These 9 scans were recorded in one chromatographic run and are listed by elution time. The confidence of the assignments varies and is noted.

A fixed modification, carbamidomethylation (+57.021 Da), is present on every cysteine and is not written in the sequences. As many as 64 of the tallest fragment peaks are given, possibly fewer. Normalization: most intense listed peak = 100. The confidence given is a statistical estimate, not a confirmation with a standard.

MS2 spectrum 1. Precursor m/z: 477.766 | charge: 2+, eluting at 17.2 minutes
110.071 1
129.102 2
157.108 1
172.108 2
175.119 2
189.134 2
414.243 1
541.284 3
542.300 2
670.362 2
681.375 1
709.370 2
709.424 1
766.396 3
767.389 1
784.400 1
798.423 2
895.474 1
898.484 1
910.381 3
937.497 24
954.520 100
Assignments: y1 at 189.134, y4 at 414.243, y6 at 542.300, y7 at 670.362, y8 at 798.423, b5 at 541.284, b7 at 709.370, b8 at 766.396, y1-NH3 at 172.108, a7 at 681.375, prec at 954.520
Candidate: RQQGAPAGR[Methyl]
Conf.: 40%

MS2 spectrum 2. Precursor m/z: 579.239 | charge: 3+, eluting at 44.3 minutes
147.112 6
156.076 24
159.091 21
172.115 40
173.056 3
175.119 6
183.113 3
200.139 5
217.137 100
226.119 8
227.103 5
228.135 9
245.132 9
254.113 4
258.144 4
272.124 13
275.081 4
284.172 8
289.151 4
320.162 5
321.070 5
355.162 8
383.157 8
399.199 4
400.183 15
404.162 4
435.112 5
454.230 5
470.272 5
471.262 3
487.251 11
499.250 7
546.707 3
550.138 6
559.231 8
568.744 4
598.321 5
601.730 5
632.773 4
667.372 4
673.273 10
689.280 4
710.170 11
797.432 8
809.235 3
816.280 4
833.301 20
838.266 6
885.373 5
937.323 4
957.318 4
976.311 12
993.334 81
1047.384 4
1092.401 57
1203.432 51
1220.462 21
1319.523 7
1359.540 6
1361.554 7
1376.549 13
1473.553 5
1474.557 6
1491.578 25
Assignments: y1 at 156.076, y2 at 284.172, y3 at 399.199, y4 at 559.231, y5 at 673.273, y6 at 833.301, y7 at 993.334, y8 at 1092.401, y8²⁺ at 546.707, y9 at 1220.462, y10 at 1319.523, y11 at 1376.549, y12 at 1491.578, b2 at 245.132, y6-NH3 at 816.280, y7-NH3 at 976.311, y9-NH3 at 1203.432, y9-H2O²⁺ at 601.730, y12-H2O at 1473.553, y12-NH3 at 1474.557, a2 at 217.137, int. N[Deamidated]G at 173.056, int. VQ-CO at 200.139, int. VQ at 228.135, int. N[Deamidated]GV at 272.124, int. CN at 275.081, int. CC at 321.070, int. N[Deamidated]GVQ at 400.183, int. CDK at 404.162, int. CCN at 435.112, int. CNCD at 550.138
Candidate: MIN[Deamidated]GVQVCCNCDKH
Conf.: 90%

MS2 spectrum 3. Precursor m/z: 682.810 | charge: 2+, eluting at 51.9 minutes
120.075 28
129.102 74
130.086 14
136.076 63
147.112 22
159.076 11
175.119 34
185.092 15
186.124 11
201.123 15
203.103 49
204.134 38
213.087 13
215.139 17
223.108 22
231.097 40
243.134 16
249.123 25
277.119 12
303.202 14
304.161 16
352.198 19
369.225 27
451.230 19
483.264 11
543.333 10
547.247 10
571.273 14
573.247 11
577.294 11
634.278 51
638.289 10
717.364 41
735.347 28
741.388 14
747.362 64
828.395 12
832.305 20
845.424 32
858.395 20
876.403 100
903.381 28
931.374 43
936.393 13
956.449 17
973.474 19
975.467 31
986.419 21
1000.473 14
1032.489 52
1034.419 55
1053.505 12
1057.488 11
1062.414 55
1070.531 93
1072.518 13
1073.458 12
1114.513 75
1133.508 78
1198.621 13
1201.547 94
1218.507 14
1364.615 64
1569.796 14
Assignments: y1 at 147.112, y2 at 204.134, y3 at 303.202, y10 at 1000.473, y11 at 1057.488, y12 at 1114.513, y13 at 1201.547, b9 at 832.305, b10 at 931.374, b11 at 1062.414, b13 at 1218.507, y1-H2O at 129.102, y1-NH3 at 130.086, y2-H2O at 186.124, a2 at 223.108, a10 at 903.381, a11 at 1034.419, prec at 1364.615, immonium Y at 136.076
Candidate: YSGGGSDSVVMVGK and a sodium ion in place of a proton (+21.982 Da), position not fixed by the fragments
Conf.: 90%

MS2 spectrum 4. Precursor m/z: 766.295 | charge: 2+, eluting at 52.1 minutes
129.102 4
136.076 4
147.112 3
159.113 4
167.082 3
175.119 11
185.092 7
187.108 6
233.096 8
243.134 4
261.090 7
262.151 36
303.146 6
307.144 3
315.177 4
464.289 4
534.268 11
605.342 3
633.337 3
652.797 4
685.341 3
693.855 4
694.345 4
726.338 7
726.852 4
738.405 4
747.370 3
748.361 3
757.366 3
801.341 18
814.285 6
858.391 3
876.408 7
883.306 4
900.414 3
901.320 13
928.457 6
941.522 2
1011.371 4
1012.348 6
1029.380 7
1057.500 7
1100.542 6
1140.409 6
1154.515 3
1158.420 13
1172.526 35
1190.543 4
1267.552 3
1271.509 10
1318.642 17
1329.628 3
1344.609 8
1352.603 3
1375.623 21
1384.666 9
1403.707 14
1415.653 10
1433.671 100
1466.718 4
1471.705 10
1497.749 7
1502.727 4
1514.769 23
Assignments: y8 at 814.285, y9 at 901.320, y10 at 1029.380, y11 at 1158.420, y12 at 1271.509, b2 at 261.090, y9-H2O at 883.306, y10-H2O at 1011.371, y10-NH3 at 1012.348, y11-H2O at 1140.409, a2 at 233.096
Candidate: EMLEQSGSNEEEGA, carrying a sodium ion in place of a proton (+21.982 Da) at an undetermined site
Conf.: 40%

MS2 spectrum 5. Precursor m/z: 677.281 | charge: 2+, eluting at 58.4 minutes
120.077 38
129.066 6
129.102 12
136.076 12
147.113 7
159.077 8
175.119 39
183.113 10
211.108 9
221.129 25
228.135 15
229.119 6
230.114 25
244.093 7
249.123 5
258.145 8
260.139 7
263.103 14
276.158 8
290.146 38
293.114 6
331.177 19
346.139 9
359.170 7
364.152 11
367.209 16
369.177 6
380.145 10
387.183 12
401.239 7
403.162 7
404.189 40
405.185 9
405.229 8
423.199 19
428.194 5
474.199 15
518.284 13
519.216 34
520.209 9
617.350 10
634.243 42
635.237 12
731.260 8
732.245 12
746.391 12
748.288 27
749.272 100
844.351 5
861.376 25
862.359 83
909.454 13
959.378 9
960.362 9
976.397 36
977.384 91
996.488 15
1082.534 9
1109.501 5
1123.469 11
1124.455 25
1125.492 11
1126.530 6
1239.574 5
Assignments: y1 at 175.119, y2 at 290.146, y3 at 404.189, y4 at 519.216, y5 at 634.243, y6 at 749.272, y7 at 862.359, y8 at 977.384, y9 at 1124.455, b2 at 129.066, b3 at 230.114, y6-H2O at 731.260, y6-NH3 at 732.245, y7-H2O at 844.351, y8-H2O at 959.378, y8-NH3 at 960.362, b4-H2O at 359.170, b5-H2O at 474.199, int. GT at 159.077, int. TF-CO at 221.129, int. DL at 229.119, int. TF at 249.123, int. FD at 263.103, int. TFD-H2O at 346.139, int. TFD at 364.152
Candidate: AGTFDLN[Deamidated]DDNDR
Conf.: 98%

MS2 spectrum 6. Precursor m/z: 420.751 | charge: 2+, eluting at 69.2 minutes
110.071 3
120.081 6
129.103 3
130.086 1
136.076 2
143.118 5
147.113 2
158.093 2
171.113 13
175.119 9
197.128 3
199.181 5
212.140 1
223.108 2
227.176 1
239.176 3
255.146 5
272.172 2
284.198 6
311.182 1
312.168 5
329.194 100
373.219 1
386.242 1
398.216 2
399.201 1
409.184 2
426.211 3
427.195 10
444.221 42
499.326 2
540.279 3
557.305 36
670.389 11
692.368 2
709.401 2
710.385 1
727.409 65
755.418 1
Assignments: y1 at 175.119, y2 at 272.172, y3 at 329.194, y4 at 444.221, y5 at 557.305, y6 at 670.389, y7 at 727.409, b2 at 171.113, b3 at 284.198, y1-NH3 at 158.093, y2-NH3 at 255.146, y3-H2O at 311.182, y3-NH3 at 312.168, y4-H2O at 426.211, y4-NH3 at 427.195, y5-NH3 at 540.279, y7-NH3 at 710.385, a2 at 143.118, int. LL-CO at 199.181, int. LL at 227.176
Candidate: IGLLN[Deamidated]GPR
Conf.: 99%

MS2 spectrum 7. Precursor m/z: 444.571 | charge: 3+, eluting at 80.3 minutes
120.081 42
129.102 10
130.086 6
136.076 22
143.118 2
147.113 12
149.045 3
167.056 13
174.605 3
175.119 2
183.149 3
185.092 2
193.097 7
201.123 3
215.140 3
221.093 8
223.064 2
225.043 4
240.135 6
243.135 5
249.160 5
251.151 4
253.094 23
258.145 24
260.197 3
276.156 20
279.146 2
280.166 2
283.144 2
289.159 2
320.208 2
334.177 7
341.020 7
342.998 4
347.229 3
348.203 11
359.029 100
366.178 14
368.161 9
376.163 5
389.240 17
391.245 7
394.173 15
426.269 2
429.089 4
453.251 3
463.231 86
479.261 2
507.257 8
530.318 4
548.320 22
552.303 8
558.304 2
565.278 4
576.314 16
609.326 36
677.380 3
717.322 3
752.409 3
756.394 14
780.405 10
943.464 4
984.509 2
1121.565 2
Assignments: y1 at 147.113, y2 at 276.156, y3 at 389.240, y4 at 552.303, y5 at 609.326, y6 at 756.394, y8 at 984.509, y9 at 1121.565, b3 at 348.203, b3²⁺ at 174.605, b4 at 463.231, b5 at 576.314, b7 at 780.405, b8 at 943.464, y1-H2O at 129.102, y1-NH3 at 130.086, y2-H2O at 258.145, b5-H2O at 558.304, a2 at 183.149, a3 at 320.208, a5 at 548.320, a7 at 752.409, int. GY-CO at 193.097, int. IE-CO at 215.140, int. GY at 221.093, int. IE at 243.135, int. LH at 251.151, int. HD at 253.094, int. GYI at 334.177, int. LHD at 366.178, int. FGY at 368.161, int. LHDL at 479.261, immonium F at 120.081, immonium Y at 136.076
Candidate: PLHDLFGYIEK
Conf.: 99%

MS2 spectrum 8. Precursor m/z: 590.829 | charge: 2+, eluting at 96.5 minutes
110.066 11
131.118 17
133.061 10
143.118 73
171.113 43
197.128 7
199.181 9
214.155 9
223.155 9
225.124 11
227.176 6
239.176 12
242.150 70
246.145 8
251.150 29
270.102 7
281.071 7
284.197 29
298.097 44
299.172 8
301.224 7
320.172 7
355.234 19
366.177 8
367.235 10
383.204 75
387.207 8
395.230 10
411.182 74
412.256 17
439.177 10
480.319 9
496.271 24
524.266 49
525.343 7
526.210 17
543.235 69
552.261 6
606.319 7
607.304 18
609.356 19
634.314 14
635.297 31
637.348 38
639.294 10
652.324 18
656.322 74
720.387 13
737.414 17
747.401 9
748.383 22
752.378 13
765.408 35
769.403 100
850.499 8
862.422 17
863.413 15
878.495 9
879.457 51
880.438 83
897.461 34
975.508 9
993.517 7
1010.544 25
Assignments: y1 at 133.061, y2 at 246.145, y3 at 383.204, y4 at 543.235, y5 at 656.322, y6 at 769.403, y7 at 897.461, y8 at 1010.544, b2 at 171.113, b3 at 284.197, b4 at 412.256, b5 at 525.343, y3-NH3 at 366.177, y4-NH3 at 526.210, y5-NH3 at 639.294, y6-NH3 at 752.378, y7-NH3 at 880.438, y8-NH3 at 993.517, b4-NH3 at 395.230, a2 at 143.118, int. II-CO at 199.181, int. IQ-CO at 214.155, int. HL-CO at 223.155, int. II at 227.176, int. IQ at 242.150, int. HL at 251.150, int. CH-CO at 270.102, int. CH at 298.097, int. IIQ at 355.234, int. LLC at 387.207, int. LCH at 411.182, int. LLCH at 524.266
Candidate: GIIQLLCHLN
Conf.: 99%

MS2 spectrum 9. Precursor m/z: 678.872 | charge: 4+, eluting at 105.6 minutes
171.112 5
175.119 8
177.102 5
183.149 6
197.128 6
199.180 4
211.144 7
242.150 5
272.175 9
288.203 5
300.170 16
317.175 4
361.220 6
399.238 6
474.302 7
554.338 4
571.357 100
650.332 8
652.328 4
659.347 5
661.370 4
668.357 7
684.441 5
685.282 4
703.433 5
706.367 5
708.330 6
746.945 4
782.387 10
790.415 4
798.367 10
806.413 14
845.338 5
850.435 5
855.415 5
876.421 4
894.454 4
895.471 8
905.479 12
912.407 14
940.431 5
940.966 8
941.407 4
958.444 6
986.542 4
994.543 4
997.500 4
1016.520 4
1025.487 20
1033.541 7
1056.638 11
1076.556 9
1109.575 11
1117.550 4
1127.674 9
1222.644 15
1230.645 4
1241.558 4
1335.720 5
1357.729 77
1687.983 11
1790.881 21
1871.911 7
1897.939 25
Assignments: no ion series assigned
Candidate: unknown

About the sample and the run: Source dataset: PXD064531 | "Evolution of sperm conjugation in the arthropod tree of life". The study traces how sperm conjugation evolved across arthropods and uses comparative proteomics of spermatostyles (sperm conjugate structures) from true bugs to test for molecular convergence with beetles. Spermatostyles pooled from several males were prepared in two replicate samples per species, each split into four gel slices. Sample conditions: organism: Cuerna striata; material: spermatostyles (pooled from several males); extract: SDS-PAGE gel slice, in-gel tryptic digest; fraction: gel slice 3. Enzymatic digestion was performed using trypsin. Mass spectrometer: Orbitrap Fusion Lumos.